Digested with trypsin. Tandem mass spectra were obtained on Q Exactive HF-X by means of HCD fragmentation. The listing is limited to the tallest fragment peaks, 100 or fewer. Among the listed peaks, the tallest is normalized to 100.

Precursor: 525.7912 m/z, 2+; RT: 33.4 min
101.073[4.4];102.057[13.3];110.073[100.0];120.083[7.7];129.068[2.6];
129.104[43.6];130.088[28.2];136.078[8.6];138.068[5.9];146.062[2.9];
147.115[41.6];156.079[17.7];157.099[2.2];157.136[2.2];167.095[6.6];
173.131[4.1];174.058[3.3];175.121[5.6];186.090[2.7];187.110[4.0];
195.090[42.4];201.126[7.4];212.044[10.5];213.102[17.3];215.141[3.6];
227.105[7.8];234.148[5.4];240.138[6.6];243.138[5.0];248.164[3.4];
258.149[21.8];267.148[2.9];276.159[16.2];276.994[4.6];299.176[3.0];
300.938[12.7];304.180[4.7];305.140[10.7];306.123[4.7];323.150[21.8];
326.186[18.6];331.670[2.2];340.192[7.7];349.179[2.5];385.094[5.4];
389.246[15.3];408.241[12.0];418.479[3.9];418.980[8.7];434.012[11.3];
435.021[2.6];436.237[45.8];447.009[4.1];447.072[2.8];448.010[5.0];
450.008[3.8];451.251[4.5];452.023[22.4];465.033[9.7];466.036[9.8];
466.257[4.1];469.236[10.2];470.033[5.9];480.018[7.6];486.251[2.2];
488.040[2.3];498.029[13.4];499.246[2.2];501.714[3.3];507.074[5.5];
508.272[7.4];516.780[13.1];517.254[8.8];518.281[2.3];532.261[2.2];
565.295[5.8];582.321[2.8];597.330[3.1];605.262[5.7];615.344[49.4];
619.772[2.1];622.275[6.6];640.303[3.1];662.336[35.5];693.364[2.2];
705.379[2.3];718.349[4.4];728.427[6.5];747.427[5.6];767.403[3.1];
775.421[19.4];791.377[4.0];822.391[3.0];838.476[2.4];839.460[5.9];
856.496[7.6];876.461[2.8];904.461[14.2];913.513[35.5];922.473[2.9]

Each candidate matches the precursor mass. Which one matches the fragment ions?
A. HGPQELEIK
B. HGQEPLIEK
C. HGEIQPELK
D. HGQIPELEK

D, that is, HGQIPELEK.

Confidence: 99%
Labelled peaks: 147.12 (y1), 276.16 (y2), 389.25 (y3), 615.34 (y5), 728.43 (y6), 856.50 (y7), 913.51 (y8), 195.09 (b2), 323.15 (b3), 436.24 (b4), 267.15 (b5^2+), 662.34 (b6), 331.67 (b6^2+), 775.42 (b7), 904.46 (b8), 129.10 (y1-H2O), 130.09 (y1-NH3), 258.15 (y2-H2O), 597.33 (y5-H2O), 838.48 (y7-H2O), 839.46 (y7-NH3), 305.14 (b3-H2O), 306.12 (b3-NH3), 167.10 (a2), 408.24 (a4), 747.43 (a7), 516.78 (prec-H2O^2+), 186.09 (internal GQ), 215.14 (internal EL-CO), 227.11 (internal PE), 243.14 (internal EL), 299.18 (internal GQI), 340.19 (internal IPE), 469.24 (internal PELE), 101.07 (immonium Q), 102.06 (immonium E), 110.07 (immonium H)